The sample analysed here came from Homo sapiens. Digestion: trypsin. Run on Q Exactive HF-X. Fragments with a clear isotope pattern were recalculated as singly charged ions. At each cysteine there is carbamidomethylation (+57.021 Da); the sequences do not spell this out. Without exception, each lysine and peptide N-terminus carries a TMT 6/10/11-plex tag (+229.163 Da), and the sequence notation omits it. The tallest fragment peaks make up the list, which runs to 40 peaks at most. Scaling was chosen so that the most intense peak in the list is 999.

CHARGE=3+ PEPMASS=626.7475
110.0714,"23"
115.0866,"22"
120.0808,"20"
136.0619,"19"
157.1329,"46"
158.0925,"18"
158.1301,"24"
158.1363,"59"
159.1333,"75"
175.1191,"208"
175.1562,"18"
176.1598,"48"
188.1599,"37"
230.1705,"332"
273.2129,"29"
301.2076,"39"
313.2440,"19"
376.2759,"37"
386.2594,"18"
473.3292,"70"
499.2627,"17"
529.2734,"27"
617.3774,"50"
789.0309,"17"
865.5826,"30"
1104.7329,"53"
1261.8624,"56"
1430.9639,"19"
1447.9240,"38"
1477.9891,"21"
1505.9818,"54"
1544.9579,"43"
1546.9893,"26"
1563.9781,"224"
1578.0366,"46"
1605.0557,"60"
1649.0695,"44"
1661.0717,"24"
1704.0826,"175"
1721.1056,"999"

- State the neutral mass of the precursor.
  The expression (m/z − 1.00728) × 3 evaluates to 1877.221 Da.

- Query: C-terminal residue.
  R = arginine.

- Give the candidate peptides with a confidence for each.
  AFKVKPFVVR
Probability: 99%

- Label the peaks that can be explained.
  * 120.0808 = imm F
* 158.0925 = y1-NH3
* 175.1191 = y1
* 230.1705 = whole tag
* 273.2129 = a1
* 301.2076 = b1
* 617.3774 = y5
* 1261.8624 = b5
* 1430.9639 = y8
* 1477.9891 = a7
* 1505.9818 = b7
* 1578.0366 = y9
* 1605.0557 = b8

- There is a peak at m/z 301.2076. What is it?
  m/z 301.2076 = b1; the first residue (A), charge 1+.

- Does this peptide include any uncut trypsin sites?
  Cleavage was missed after K3, for a total of 1.

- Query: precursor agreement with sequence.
  m/z (calc) = 626.7481; error = -0.9 ppm.

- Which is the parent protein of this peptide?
  Hypoxia up-regulated protein 1 (HYOU1, Q9Y4L1), residues 429 to 438.